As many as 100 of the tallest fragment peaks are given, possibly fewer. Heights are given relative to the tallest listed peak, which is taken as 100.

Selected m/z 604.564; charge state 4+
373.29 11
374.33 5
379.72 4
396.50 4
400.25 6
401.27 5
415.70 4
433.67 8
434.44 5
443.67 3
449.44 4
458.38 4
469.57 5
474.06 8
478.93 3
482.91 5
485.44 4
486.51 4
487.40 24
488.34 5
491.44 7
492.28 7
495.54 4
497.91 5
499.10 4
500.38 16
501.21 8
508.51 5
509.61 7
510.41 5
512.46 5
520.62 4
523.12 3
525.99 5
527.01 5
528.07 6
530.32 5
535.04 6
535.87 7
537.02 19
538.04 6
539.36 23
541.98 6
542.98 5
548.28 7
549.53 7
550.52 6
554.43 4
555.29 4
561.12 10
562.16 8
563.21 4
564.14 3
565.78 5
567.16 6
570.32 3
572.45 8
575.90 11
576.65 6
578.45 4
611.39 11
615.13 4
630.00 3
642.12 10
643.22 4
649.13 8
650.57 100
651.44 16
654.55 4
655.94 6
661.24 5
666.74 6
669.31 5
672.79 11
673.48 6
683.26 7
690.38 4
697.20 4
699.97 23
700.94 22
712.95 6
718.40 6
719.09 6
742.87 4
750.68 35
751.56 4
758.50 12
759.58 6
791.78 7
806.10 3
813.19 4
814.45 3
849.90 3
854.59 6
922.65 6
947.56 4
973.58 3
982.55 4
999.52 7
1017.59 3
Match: DFHATESQTVLNVSKGEAKPTR
Estimated confidence: 99%
PTMs: none | Chemical formula: C103H167N31O36 | Theoretical neutral mass: 2414.2190 Da | Intensity explained: 33% | Bond coverage: 8 of 21 | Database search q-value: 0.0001 | Organism: Homo sapiens | Observed mass: 2414.227 Da | Order not fixed by the main ion series: D1-H3, A4-Q8, L11-N12, S14-K15, G16-K19, P20-R22
Ions assigned:
y12^2+	650.57
y14^2+	750.68
y9^2+	487.40
y13^2+	699.97
y10^2+	537.02
y7	758.50
b12^2+ or y19^3+	672.79
y3	373.29
y5 or b5	572.45
y7 isotope	759.58
b3	400.25

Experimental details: The biological source of the sample is Homo sapiens. Sample details: material: cancer cells. The peptides result from digestion with trypsin. How were the spectra acquired? On LTQ Orbitrap Velos, using CID. Fragment m/z values are accurate only to about 0.5.